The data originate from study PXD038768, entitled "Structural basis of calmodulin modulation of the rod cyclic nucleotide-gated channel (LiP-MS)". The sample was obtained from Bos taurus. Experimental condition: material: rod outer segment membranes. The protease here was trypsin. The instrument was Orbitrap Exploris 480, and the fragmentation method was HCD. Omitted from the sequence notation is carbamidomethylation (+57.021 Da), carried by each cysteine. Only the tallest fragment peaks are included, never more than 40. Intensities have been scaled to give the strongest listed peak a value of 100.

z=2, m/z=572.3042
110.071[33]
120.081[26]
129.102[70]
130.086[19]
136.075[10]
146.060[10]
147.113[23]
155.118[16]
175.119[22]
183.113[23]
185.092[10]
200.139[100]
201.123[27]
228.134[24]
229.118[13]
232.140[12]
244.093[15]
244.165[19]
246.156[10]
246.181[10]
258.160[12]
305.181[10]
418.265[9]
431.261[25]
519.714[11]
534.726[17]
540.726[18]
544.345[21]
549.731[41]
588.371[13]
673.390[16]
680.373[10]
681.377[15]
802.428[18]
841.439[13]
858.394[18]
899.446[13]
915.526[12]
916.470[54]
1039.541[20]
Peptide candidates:
* NLNEELGQVK (99%)
Chemical formula: C48H82N14O18
Calculated mass: 1142.5932 Da
Mass error: +0.6 ppm
Bonds covered: 7 of 9
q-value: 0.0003
Precursor neutral mass: 1142.594 Da
Peak identities: 147.113 = y1; 246.181 = y2; 431.261 = y4; 544.345 = y5; 673.390 = y6; 802.428 = y7; 916.470 = y8; 228.134 = b2; 129.102 = y1-H2O; 130.086 = y1-NH3; 899.446 = y8-NH3; 200.139 = a2